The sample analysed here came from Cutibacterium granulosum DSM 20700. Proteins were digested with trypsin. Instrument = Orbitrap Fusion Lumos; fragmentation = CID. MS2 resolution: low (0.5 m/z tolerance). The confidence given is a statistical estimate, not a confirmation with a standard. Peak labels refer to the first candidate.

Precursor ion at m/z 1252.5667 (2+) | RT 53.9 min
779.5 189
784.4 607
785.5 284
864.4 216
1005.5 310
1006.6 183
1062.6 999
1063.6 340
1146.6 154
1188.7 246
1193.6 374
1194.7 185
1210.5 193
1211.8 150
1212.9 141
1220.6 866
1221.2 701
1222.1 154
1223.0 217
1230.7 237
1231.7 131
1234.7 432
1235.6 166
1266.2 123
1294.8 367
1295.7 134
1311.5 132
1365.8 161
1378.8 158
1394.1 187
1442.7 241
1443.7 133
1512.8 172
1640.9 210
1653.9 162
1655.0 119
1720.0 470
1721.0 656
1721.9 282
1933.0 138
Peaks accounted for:
| m/z | ion |
|---|---|
| 779.5 | y7 |
| 864.4 | b6 |
| 1005.5 | y9 |
| 1006.6 | y9 13C |
| 1062.6 | y10 |
| 1063.6 | y10 13C |
| 1188.7 | y20²⁺ |
| 1193.6 | y11 |
| 1194.7 | y11 13C |
| 1210.5 | b9 |
| 1294.8 | y12 |
| 1295.7 | y12 13C |
| 1365.8 | y13 |
| 1442.7 | b11 |
| 1443.7 | b11 13C |
| 1512.8 | y14 |
| 1640.9 | y15 |
| 1933.0 | y17 |
Proposed sequence: KWQEYEQM[Oxidation]ATMGPESFAIDAR (99%)
Chemical formula: C109H162N28O36S2; Monoisotopic mass: 2503.1148 Da; Mass error: +1.6 ppm; Bonds covered: 10 of 20; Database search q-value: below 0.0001